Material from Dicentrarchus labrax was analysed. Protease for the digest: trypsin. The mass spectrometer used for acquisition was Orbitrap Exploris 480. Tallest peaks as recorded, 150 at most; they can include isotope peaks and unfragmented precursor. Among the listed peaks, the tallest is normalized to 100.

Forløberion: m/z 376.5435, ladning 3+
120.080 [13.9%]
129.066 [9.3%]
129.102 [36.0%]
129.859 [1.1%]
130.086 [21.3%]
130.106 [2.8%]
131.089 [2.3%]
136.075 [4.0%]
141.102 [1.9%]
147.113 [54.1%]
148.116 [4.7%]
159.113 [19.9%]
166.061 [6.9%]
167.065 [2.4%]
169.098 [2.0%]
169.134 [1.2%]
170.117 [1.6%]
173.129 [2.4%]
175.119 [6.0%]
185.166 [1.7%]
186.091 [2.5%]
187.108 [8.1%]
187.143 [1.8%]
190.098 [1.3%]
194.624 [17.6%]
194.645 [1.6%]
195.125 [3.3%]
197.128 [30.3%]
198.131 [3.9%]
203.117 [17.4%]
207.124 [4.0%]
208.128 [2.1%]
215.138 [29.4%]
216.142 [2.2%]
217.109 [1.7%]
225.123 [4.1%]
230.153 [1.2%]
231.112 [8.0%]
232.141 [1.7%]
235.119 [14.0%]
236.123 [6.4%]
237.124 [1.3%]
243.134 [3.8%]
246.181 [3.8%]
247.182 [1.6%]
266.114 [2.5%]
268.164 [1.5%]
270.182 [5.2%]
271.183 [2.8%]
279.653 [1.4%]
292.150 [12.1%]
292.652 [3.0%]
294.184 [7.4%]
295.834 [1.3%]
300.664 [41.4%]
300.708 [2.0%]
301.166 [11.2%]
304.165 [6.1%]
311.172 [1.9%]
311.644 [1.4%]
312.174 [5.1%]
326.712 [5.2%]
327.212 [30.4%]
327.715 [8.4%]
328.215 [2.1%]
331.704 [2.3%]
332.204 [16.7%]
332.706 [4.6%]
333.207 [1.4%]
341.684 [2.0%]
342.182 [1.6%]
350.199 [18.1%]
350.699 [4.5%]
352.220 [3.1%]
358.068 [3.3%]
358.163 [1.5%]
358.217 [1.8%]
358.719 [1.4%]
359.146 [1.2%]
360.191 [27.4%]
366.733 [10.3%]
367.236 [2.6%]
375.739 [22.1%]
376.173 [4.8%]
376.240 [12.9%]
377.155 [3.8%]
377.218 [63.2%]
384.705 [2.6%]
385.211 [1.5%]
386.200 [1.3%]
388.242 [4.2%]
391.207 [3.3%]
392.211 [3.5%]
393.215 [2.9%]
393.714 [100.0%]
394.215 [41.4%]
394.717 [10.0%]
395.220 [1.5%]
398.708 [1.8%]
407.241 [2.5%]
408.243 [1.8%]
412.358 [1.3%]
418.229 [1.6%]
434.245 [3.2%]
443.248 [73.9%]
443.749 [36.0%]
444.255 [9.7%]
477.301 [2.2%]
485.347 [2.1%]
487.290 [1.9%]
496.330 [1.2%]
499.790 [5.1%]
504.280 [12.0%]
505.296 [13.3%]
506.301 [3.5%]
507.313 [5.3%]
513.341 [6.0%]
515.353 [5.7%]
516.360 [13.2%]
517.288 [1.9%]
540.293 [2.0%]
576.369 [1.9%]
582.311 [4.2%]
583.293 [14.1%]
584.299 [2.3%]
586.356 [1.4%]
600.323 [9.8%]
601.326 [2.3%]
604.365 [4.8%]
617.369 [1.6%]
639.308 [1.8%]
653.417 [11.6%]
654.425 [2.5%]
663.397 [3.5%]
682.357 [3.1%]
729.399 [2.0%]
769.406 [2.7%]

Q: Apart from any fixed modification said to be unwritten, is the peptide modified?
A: No, none.

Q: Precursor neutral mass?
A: Result 1126.609 Da; calc: (m/z − 1.00728) × 3.

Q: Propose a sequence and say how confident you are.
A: EIVSVPDRGR
Match probability: 99%

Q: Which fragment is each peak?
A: y1 175.119; y2 232.141; y3 388.242; y3^2 194.624; y5 600.323; y5^2 300.664; y6^2 350.199; y7^2 393.714; y8^2 443.248; y8^3 295.834; y9^2 499.790; b2 243.134; y5-H2O 582.311; y5-NH3 583.293; y5-NH3^2 292.150; y6-NH3 682.357; y6-NH3^2 341.684; y7-H2O^2 384.705; y8-H2O^2 434.245; b2-H2O 225.123; a2 215.138; internal VS-CO 159.113; internal VS-H2O 169.098; internal VP-CO 169.134; internal VS 187.108; internal VP 197.128; y3^2 isotope 195.125; internal VP isotope 198.131; a2 isotope 216.142; y5-NH3^2 isotope 292.652; y5^2 isotope 301.166; y6^2 isotope 350.699; y7^2 isotope 394.215; y7^2 2nd isotope 394.717; y7^2 3rd isotope 395.220; y8^2 isotope 443.749; y8^2 2nd isotope 444.255; y5-NH3 isotope 584.299; y5 isotope 601.326